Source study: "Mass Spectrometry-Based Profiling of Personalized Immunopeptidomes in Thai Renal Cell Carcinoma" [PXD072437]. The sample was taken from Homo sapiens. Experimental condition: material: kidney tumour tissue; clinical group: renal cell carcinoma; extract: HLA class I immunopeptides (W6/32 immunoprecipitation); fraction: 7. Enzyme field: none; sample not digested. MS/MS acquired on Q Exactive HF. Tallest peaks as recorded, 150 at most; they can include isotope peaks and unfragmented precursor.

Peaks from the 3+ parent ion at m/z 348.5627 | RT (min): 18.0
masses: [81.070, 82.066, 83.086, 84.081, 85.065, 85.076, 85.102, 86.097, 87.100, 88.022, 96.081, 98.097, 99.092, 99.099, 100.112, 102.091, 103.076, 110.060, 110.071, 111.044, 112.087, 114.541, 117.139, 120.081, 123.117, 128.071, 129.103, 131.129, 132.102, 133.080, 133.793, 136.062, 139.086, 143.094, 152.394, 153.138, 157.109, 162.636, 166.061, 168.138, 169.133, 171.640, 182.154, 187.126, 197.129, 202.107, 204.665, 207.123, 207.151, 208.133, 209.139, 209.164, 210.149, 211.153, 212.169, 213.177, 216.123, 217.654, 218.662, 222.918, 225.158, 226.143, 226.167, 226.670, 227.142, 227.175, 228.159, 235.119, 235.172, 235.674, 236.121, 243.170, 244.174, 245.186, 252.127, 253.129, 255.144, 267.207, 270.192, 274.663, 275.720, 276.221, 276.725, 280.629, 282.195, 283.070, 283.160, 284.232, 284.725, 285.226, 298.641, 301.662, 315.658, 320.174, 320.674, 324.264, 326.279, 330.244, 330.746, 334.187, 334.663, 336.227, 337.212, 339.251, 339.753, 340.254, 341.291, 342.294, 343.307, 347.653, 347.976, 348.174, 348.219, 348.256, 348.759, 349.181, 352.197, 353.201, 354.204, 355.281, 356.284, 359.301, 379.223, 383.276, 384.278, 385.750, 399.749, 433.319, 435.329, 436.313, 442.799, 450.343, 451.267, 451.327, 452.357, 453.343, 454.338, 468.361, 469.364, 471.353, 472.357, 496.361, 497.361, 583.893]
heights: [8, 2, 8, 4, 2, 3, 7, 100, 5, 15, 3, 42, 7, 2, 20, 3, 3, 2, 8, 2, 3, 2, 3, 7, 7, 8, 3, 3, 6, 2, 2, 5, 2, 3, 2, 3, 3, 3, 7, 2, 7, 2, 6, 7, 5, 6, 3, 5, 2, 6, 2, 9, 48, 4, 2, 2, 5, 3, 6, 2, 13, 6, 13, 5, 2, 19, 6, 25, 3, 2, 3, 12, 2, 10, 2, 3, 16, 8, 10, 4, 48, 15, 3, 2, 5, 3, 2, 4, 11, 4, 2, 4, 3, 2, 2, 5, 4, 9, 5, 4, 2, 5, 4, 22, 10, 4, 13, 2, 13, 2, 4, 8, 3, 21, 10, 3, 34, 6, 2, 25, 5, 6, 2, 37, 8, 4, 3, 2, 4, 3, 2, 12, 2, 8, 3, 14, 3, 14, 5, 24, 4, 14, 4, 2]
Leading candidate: RLLLPVPHV
Probability correct: 0.99
Chemical formula: C50H86N14O10 | Theoretical neutral mass: 1042.6651 Da | Precursor mass error: +1.1 ppm | Intensity explained: 27% | Bond coverage: 6 of 8 | Protein: Transient receptor potential cation channel subfamily M member 2 (TRPM2, O94759) | Protein's organism: Homo sapiens | Neutral mass: 1042.666 Da | Residues whose order the peaks leave open: R1-L2, H8-V9
Annotation:
- 86.097: immonium L/I
- 87.100: immonium L/I iso1
- 110.071: immonium H
- 112.087: immonium R-17
- 255.144: y2
- 270.192: b2
- 274.663: y5(2+)
- 334.187: y3-18
- 352.197: y3
- 353.201: y3 iso1
- 354.204: y3 iso2
- 355.281: a3
- 356.284: a3 iso1
- 383.276: b3
- 384.278: b3 iso1
- 451.267: y4
- 468.361: a4
- 469.364: a4 iso1
- 496.361: b4
- 497.361: b4 iso1